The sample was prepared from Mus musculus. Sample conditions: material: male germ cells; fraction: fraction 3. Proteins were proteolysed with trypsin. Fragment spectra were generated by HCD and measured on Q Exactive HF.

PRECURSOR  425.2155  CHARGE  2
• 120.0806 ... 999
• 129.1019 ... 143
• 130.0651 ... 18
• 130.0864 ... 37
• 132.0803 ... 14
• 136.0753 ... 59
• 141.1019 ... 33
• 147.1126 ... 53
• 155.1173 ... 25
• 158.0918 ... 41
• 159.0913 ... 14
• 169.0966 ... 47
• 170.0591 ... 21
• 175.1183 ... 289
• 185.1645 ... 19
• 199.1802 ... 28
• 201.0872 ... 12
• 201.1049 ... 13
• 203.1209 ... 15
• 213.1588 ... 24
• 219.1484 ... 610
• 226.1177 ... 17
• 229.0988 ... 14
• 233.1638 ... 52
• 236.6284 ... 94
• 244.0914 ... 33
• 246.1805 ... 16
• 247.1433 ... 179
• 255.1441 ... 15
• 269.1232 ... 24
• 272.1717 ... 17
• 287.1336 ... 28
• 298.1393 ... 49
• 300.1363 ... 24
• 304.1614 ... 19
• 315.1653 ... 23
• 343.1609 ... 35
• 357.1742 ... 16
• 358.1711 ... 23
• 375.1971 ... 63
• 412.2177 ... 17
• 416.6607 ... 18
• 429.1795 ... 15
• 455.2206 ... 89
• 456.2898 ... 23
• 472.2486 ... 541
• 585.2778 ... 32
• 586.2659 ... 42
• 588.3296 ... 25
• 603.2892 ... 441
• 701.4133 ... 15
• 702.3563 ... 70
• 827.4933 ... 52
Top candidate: FVMPAER
Confidence: very high, 99%
Other possibilities: nothing close
Chemical formula: C38H60N10O10S
Error: -5.9 ppm
Bonds covered: 6 of 6
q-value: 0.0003
Precursor neutral mass: 848.416 Da
Fragment matches:
120.08	immonium F
219.15	a(2)
472.25	y(4)
603.29	y(5)
175.12	y(1)
247.14	b(2)
236.63	y(4)^2
455.22	y(4)-NH3
702.36	y(6)
375.20	y(3)
298.14	internal PAE
169.10	internal PA
586.27	y(5)-NH3
158.09	y(1)-NH3
141.10	internal PA-CO
585.28	y(5)-H2O
287.13	y(2)-NH3
300.14	internal MPA
358.17	y(3)-NH3
304.16	y(2)
429.18	internal MPAE
229.10	internal MP
201.10	internal MP-CO
201.09	internal AE